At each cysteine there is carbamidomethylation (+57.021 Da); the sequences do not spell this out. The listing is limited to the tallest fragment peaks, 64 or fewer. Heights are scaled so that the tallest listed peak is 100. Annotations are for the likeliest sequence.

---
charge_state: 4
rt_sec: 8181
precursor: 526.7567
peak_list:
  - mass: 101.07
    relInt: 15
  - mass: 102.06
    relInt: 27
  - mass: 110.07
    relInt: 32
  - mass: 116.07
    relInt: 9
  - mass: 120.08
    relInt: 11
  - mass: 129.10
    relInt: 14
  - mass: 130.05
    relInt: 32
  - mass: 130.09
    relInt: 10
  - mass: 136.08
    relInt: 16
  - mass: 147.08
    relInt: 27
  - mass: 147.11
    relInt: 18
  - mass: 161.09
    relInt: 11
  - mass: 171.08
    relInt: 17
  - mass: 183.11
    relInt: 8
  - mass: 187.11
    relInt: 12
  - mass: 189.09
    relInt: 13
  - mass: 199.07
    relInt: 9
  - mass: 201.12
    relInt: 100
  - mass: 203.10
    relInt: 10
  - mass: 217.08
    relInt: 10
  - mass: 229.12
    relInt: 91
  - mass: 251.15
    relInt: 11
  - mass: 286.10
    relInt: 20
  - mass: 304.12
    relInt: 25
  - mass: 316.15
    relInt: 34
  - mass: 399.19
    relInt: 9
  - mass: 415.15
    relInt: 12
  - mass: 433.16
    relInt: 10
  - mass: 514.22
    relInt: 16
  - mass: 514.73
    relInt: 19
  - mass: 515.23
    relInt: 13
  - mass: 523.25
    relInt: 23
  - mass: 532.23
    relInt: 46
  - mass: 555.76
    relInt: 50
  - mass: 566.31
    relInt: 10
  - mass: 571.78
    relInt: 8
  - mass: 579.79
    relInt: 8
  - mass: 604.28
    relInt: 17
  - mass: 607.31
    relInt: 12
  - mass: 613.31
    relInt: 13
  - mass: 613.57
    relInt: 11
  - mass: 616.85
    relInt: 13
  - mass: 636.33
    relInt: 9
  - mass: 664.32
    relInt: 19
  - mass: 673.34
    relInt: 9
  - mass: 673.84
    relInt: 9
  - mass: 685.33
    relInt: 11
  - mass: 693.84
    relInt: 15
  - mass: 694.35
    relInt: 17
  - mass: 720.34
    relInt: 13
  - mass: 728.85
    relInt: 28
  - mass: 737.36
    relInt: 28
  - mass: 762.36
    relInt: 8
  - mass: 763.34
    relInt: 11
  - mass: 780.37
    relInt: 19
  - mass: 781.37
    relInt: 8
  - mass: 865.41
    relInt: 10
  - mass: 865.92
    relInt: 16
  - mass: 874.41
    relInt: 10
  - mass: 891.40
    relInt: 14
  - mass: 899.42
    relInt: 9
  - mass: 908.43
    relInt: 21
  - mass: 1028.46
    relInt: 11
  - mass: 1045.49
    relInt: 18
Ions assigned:
- 147.08: y1+
- 780.37: y6+
- 908.43: y7+
- 1045.49: y8+
- 523.25: y8++
- 579.79: y9++
- 636.33: y10++
- 693.84: y11++
- 737.36: y12++
- 229.12: b2+
- 316.15: b3+
- 532.23: b5+
- 130.05: y1-NH3+
- 762.36: y6-H2O+
- 763.34: y6-NH3+
- 891.40: y7-NH3+
- 1028.46: y8-NH3+
- 514.73: y8-NH3++
- 685.33: y11-NH3++
- 728.85: y12-NH3++
- 399.19: b4-H2O+
- 514.22: b5-H2O+
- 201.12: a2+
- 161.09: int ST-CO
- 171.08: int ST-H2O
- 187.11: int VS
- 189.09: int ST
- 199.07: int ES-H2O
- 217.08: int ES
- 251.15: int LH
- 286.10: int STD-H2O
- 304.12: int STD
- 433.16: int ESTD
- 101.07: immonium Q
- 102.06: immonium E
- 110.07: immonium H
- 136.08: immonium Y
- 694.35: y11++ M+1
Leading candidate: VESTDVSDLLHQYREANQ
Confidence in the match: 99%
Not ruled out: -
Formula: C88H138N26O34
Mass error: +5.1 ppm
Share of listed intensity explained: 71%
Backbone bonds with an ion: 11 of 17
Species: Homo sapiens
Neutral mass: 2102.998 Da
Residues the ladder does not order: V1-E2, T4-D5, Y13-N17

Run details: The material is from Homo sapiens. Sample conditions: material: colorectal tissue, microdissected cells (FFPE); clinical group: adenoma. Fragmentation | HCD.